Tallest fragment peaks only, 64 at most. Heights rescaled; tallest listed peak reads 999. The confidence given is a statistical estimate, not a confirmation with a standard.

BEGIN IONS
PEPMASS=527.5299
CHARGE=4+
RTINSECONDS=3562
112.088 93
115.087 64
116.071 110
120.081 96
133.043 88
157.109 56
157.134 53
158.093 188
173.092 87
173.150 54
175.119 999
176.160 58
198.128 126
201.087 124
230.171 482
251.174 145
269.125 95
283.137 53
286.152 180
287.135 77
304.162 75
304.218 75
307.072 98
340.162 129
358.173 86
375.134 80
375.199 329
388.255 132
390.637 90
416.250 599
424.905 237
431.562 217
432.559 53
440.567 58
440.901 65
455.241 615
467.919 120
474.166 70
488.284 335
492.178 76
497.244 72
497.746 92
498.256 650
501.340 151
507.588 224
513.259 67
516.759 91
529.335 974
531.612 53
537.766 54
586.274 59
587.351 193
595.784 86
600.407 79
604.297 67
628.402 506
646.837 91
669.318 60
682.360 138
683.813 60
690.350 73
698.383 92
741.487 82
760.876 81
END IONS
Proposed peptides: {"(tmt)-WLVLC(cam)NPGLAEVIAER with a potassium ion in place of a proton (+37.956 Da); the site is not settled": 0.90}
From protein: Glycogen phosphorylase, muscle form (Pygm, Q9WUB3); Taxon: Mus musculus; Neutral mass: 2106.090 Da
Peak assignments: 112.088 imm(R-NH3); 133.043 imm(C(cam)); 157.109 y1-H2O; 158.093 y1-NH3; 173.092 int. AE-CO; 175.119 y1; 201.087 int. AE; 230.171 whole tag; 269.125 int. NPG; 286.152 y2-H2O; 287.135 y2-NH3; 304.162 y2; 358.173 y3-NH3; 375.199 y3; 388.255 a1; 416.250 b1; 488.284 y4; 498.256 y9 2+; 501.340 a2; 529.335 b2; 537.766 y10-H2O 2+; 587.351 y5; 600.407 a3; 628.402 b3; 683.813 y12 2+; 741.487 b4

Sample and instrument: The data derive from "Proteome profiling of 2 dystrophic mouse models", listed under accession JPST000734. Sample: Mus musculus. Sample details: strain: C57BL/6 background; material: tibialis anterior muscle; health: mixed: healthy and Duchenne muscular dystrophy models; time: 80 weeks of age; multiplexed genotypes: wild type, mdx, mdx52 (3 mice each); fraction: IEF fraction 53. enzyme=trypsin. Which instrument and fragmentation? Q Exactive and HCD.